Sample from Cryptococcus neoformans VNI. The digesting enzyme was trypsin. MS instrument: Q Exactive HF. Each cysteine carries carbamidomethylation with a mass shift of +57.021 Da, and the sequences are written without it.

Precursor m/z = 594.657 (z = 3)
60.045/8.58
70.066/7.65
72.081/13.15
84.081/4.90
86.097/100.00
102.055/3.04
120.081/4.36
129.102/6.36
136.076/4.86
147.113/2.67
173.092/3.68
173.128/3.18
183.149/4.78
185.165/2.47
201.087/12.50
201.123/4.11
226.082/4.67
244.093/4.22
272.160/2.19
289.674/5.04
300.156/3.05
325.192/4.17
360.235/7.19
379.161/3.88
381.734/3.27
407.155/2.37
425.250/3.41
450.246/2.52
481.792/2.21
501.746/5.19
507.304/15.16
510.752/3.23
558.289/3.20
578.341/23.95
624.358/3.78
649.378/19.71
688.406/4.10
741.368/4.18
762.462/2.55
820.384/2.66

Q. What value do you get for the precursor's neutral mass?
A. 1780.949 Da, obtained as 3 × (m/z − 1.00728).

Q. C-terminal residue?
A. K (lysine).

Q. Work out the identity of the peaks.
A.
| m/z | ion |
|---|---|
| 147.113 | y1 +K |
| 360.235 | y3 +GR |
| 507.304 | y4 +F |
| 578.341 | y5 +A |
| 289.674 | y5++ |
| 649.378 | y6 +A |
| 325.192 | y6++ |
| 762.462 | y7 +L |
| 381.734 | y7++ |
| 425.250 | y8++ +S |
| 481.792 | y9++ +I |
| 624.358 | y12++ +VAD |
| 688.406 | y13++ +K |
| 244.093 | b2 +[Acetyl]-SN |
| 407.155 | b3 +Y |
| 820.384 | b7 |
| 510.752 | b9++ +IS |
| 129.102 | y1-H2O |
| 226.082 | b2-H2O |
| 501.746 | b9-H2O++ |
| 558.289 | b10-H2O++ |
| 102.055 | a1 |
| 379.161 | a3 |
| 173.128 | int IS-CO |
| 201.123 | int IS |
| 272.160 | int SLA |
| 300.156 | int ADI |
| 60.045 | immonium S |
| 72.081 | immonium V |
| 84.081 | immonium K-NH3 |
| 86.097 | immonium L/I |
| 120.081 | immonium F |
| 136.076 | immonium Y |

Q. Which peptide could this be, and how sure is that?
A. [Acetyl]-SNYKVADISLAAFGRK
Match probability: 0.99